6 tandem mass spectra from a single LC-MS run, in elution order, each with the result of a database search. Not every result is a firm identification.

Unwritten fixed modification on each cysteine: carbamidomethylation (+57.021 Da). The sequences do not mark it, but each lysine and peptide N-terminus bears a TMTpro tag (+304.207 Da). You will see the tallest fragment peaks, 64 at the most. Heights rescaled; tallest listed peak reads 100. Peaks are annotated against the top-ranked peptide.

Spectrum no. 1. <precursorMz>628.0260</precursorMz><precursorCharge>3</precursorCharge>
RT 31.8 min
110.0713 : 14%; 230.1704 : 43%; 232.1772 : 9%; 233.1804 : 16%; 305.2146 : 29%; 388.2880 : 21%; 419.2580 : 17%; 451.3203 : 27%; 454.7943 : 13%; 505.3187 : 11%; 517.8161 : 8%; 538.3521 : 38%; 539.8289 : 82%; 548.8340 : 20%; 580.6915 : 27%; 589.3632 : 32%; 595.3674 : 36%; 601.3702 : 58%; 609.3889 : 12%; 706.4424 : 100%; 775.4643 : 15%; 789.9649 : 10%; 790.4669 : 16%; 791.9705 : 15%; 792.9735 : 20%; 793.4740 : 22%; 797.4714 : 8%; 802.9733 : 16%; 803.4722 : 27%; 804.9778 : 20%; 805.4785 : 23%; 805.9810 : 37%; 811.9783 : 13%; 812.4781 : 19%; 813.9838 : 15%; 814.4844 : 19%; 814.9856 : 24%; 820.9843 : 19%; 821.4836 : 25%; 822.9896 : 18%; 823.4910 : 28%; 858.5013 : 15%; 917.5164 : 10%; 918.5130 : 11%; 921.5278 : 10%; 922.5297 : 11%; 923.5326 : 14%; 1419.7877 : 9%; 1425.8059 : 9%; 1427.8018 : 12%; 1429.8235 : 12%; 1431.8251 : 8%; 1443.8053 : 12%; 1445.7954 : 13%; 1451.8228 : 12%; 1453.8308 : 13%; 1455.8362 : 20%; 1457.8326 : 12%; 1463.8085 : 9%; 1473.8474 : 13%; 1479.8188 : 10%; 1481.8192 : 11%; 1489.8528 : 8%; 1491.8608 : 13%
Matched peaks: y(4) 706.4424; b(5)-H3PO4 2+ 539.8289; y(2) 538.3521; precursor-H3PO4 3+ 595.3674; whole tag 305.2146; y(1) 451.3203; b(1) 419.2580; y(5)-H3PO4 775.4643; b(3) 2+ 454.7943; y(8)-H2O 1445.7954; y(3) 609.3889; b(4) 2+ 505.3187; y(8) 1463.8085
What it could be:
#1 NGKTS[Phospho]PASK	strong
Formula: C60[13C]21H140N15[15N]6O26P; Explained intensity: 31%; Backbone bonds with an ion: 7 of 8; Organism: Homo sapiens

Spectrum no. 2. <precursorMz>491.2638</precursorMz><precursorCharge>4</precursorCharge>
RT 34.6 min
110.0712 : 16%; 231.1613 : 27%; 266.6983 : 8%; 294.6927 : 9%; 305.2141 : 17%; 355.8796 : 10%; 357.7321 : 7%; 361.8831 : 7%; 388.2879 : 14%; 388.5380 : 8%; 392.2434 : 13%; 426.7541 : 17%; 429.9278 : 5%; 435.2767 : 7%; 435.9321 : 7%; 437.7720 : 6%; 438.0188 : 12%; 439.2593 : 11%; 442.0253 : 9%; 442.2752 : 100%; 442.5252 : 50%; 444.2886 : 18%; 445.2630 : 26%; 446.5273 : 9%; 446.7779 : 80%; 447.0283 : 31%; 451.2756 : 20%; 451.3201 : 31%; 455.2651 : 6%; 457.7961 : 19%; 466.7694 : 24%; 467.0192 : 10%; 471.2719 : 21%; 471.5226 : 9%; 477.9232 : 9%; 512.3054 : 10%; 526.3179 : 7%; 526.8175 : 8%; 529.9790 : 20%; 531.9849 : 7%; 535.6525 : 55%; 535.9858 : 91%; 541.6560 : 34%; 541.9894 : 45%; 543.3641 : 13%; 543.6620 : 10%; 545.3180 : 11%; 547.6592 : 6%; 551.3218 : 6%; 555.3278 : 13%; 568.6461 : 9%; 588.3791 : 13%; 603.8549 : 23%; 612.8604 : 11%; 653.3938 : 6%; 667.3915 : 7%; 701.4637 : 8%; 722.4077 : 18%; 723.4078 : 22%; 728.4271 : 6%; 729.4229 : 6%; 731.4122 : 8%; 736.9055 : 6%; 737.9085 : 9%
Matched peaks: y(1) 451.3201; b(1) 2+ 231.1613; precursor-H3PO4 4+ 466.7694; y(5) 2+ 457.7961; whole tag 305.2141; Imm-H 110.0712; b(5)-H3PO4 2+ 392.2434; y(2) 588.3791; precursor-H3PO4 4+ 13C 467.0192; y(2) 2+ 294.6927; y(3) 701.4637; b(4) 2+ 357.7321
What it could be:
#1 RVPGS[Phospho]S[Phospho]GRLHK	very strong
Formula: C66[13C]14H140N22[15N]4O26P2; Explained intensity: 17%; Backbone bonds with an ion: 6 of 10; Organism: Homo sapiens

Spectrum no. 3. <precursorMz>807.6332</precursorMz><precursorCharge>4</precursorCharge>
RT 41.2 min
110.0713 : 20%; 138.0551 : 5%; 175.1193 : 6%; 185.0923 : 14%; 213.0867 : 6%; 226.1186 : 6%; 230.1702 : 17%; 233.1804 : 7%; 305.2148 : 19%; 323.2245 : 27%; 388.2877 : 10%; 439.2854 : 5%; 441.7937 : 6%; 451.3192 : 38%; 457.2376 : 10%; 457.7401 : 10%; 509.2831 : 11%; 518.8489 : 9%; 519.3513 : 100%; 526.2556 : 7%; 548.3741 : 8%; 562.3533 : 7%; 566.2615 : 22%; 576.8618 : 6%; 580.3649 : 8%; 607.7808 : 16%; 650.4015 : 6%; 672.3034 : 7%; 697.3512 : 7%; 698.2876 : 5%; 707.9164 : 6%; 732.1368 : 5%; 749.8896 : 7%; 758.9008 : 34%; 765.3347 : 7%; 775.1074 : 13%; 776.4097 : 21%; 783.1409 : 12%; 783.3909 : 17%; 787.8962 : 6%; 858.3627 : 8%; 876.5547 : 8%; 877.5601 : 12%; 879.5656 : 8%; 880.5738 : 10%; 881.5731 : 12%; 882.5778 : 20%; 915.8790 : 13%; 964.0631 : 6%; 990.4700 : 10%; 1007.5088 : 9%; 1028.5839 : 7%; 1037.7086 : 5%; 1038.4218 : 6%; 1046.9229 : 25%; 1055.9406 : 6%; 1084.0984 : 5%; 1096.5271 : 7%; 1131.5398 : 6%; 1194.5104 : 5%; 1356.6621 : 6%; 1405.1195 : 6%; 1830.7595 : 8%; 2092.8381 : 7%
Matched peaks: y(4) 2+ 519.3513; y(1) 451.3192; b(15)-H3PO4 2+ 1046.9229; b(6) 2+ 566.2615; Imm-H 110.0713; whole tag 305.2148; precursor-H3PO4 4+ 13C 783.3909; b(7)-H3PO4 2+ 607.7808; internal DP-CO 185.0923; b(13)-H3PO4 2+ 915.8790; precursor-H3PO4 4+ 783.1409; b(12)-H3PO4 2+ 858.3627; b(13)-H3PO4 1830.7595; b(8)-H3PO4 2+ 672.3034; b(10)-H3PO4 2+ 765.3347; b(15)-H3PO4 2092.8381; a(2) 562.3533; b(14) 2+ 1038.4218; y(6) 2+ 650.4015; b(6) 1131.5398; y(5) 2+ 576.8618; internal DP 213.0867; y(7) 2+ 707.9164; y(4) 1037.7086
What it could be:
#1 EREHCDT[Phospho]EGEADDFDPGKK	very strong
Formula: C114[13C]21H211N30[15N]6O50PS; Explained intensity: 49%; Backbone bonds with an ion: 6 of 18; Organism: Homo sapiens

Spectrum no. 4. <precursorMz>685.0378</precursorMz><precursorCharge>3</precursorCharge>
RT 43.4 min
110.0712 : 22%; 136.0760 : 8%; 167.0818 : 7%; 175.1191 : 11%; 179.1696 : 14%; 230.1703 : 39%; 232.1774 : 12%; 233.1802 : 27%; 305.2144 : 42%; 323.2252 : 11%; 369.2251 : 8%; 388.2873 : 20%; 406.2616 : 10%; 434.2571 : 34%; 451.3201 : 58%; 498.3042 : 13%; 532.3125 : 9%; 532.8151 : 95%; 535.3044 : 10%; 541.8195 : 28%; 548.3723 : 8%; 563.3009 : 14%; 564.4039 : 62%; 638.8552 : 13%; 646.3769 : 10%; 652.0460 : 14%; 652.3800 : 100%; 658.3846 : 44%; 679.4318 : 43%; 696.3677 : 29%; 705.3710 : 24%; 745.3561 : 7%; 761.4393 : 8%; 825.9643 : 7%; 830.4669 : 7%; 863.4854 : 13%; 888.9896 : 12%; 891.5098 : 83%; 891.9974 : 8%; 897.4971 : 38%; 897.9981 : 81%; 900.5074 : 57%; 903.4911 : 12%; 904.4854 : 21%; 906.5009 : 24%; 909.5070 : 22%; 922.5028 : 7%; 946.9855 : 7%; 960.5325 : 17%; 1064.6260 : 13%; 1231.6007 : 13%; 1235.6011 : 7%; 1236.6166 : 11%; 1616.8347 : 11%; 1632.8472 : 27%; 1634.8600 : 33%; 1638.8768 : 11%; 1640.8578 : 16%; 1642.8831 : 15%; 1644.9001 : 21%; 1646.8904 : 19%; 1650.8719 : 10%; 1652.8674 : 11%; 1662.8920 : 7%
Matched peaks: precursor-H3PO4 3+ 652.3800; b(4)-H3PO4 2+ 532.8151; y(5) 891.5098; y(2) 564.4039; y(1) 451.3201; y(3) 679.4318; whole tag 305.2144; b(1) 434.2571; b(7)-H3PO4 2+ 696.3677; y(6)-H3PO4 960.5325; b(2) 563.3009; b(4)-H3PO4 1064.6260; b(3) 2+ 498.3042; b(6)-H3PO4 2+ 638.8552; a(1) 406.2616; a(2) 535.3044; y(8)-H3PO4 2+ 761.4393; b(7) 2+ 745.3561
What it could be:
#1 EEKS[Phospho]PDDLK	very strong
Formula: C68[13C]21H149N14[15N]6O31P; Explained intensity: 43%; Backbone bonds with an ion: 7 of 8; Organism: Homo sapiens

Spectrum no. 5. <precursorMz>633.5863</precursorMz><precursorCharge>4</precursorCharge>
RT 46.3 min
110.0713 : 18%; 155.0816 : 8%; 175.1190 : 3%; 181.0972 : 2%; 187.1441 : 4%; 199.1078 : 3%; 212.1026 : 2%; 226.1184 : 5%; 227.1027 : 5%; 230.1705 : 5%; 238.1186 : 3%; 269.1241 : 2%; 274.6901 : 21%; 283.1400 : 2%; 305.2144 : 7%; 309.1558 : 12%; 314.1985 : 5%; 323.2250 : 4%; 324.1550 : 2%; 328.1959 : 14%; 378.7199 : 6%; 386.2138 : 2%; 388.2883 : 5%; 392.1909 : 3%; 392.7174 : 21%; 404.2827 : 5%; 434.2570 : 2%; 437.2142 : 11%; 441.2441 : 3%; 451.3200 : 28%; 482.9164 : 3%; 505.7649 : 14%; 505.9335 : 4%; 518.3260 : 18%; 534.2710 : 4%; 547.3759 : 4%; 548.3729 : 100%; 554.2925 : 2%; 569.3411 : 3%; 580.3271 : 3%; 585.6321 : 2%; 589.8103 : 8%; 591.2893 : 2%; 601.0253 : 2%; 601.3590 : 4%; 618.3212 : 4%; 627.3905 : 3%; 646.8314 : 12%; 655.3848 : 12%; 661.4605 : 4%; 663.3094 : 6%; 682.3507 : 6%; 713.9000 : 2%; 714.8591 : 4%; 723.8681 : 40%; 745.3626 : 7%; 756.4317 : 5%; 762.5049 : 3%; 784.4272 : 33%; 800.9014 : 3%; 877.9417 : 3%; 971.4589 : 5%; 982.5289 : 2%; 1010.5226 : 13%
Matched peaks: y(2) 548.3729; b(12)-H3PO4 2+ 723.8681; b(4) 784.4272; y(1) 451.3200; b(4) 2+ 392.7174; y(2) 2+ 274.6901; b(2) 518.3260; Imm-H 110.0713; b(3) 2+ 328.1959; b(6) 2+ 505.7649; b(6) 1010.5226; b(3) 655.3848; b(10) 2+ 646.8314; internal PG 155.0816; b(8) 2+ 589.8103; whole tag 305.2144; b(11) 2+ 682.3507; b(1) 404.2827; a(4) 756.4317; internal EP 227.1027; internal PAG 226.1184; b(9) 2+ 618.3212; y(3) 661.4605; a(3) 627.3905; y(4) 762.5049; b(5) 2+ 441.2441; internal EP-CO 199.1078; b(14)-H3PO4 2+ 800.9014; internal PAGG 283.1400; b(7) 2+ 554.2925; a(6) 982.5289; internal PEP 324.1550
What it could be:
#1 VNHEPEPAGGAT[Phospho]PGATLPK	very strong
Formula: C96[13C]14H178N25[15N]4O36P; Explained intensity: 77%; Backbone bonds with an ion: 15 of 18; Organism: Homo sapiens

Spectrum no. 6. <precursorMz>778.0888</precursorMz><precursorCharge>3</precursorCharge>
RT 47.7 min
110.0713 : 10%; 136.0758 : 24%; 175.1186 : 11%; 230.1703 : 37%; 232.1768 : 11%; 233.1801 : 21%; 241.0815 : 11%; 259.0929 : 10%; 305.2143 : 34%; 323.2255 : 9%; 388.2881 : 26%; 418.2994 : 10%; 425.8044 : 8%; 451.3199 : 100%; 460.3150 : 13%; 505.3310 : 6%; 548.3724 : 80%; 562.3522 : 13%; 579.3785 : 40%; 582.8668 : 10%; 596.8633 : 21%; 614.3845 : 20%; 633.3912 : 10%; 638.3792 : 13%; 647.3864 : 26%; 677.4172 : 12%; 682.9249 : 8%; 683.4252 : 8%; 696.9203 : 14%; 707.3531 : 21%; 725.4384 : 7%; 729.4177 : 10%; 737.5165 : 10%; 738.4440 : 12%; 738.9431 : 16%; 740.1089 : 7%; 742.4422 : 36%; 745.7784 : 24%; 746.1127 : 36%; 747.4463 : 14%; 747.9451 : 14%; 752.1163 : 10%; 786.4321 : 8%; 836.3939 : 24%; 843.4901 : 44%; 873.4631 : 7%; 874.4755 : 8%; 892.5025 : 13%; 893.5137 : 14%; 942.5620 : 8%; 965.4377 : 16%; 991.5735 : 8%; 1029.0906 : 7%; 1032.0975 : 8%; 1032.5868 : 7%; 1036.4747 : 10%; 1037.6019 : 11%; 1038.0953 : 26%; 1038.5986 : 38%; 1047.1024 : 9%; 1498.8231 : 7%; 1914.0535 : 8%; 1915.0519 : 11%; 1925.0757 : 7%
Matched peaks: y(1) 451.3199; y(2) 548.3724; whole tag 305.2143; b(6) 13C 893.5137; b(6) 892.5025; b(4) 677.4172; b(1) 418.2994; b(7) 991.5735; b(2) 505.3310
What it could be:
#1 ISTASQVSQGTGS[Phospho]PVPK	moderate
#2 ISTASQVSQGT[Phospho]GSPVPK	very weak
#3 ISTASQVS[Phospho]QGTGSPVPK	very weak
Too few site-determining ions to place the modification firmly.
Organism: Homo sapiens

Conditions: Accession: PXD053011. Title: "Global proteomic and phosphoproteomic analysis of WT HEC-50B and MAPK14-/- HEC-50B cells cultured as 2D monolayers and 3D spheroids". The sample is from Homo sapiens. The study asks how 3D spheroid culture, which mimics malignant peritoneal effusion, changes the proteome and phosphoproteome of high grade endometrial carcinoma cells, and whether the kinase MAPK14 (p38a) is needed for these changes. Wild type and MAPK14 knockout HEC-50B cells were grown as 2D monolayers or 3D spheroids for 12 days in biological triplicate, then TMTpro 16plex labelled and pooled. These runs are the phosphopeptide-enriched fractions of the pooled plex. Recorded for this sample: strain: HEC-50B; material: cells; time: 12 days culture; extract: phosphopeptides (Fe-NTA enrichment); mixed conditions: wild type and MAPK14 knockout, 2D monolayer and 3D spheroid; fraction: 2. Cleavage enzyme: trypsin. Spectra from Orbitrap Exploris 480, fragmentation method HCD.